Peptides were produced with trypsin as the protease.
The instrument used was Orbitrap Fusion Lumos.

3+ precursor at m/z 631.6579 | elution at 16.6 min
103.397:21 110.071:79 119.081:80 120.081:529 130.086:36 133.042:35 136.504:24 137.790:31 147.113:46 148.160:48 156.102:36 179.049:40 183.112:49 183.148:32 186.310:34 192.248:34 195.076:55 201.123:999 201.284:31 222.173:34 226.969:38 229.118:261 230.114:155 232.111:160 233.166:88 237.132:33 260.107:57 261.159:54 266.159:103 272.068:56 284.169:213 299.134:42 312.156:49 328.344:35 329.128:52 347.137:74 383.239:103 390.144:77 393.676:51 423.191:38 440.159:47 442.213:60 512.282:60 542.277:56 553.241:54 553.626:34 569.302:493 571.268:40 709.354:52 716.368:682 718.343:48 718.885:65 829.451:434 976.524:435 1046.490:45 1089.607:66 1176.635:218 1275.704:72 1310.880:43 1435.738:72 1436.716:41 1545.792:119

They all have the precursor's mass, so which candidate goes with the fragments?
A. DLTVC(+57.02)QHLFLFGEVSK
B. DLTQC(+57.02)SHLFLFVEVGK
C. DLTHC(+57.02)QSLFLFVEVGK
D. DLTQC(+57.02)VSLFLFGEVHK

Answer: D, DLTQC(+57.02)VSLFLFGEVHK. Ion matches (b and y): 4 for A, 5 for B, 3 for C and 13 for D.

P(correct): 99%
Fragment assignments: 110.07 is imm. H | 120.08 is imm. F | 130.09 is y1-NH3 | 133.04 is imm. C(cam) | 147.11 is y1 | 201.12 is a2 | 229.12 is b2 | 230.11 is int TQ | 232.11 is int C(+57.02)V-CO | 233.17 is int LF-CO | 237.13 is int VH | 260.11 is int C(+57.02)V | 261.16 is int LF | 266.16 is y2-H2O | 284.17 is y2 | 312.16 is b3-H2O | 329.13 is int C(+57.02)VS-H2O | 347.14 is int C(+57.02)VS | 383.24 is y3 | 390.14 is int TQC(+57.02) | 512.28 is y4 | 569.30 is y5 | 716.37 is y6 | 829.45 is y7 | 976.52 is y8 | 1046.49 is b9-H2O | 1089.61 is y9 | 1176.64 is y10 | 1275.70 is y11 | 1435.74 is y12 | 1545.79 is y13-H2O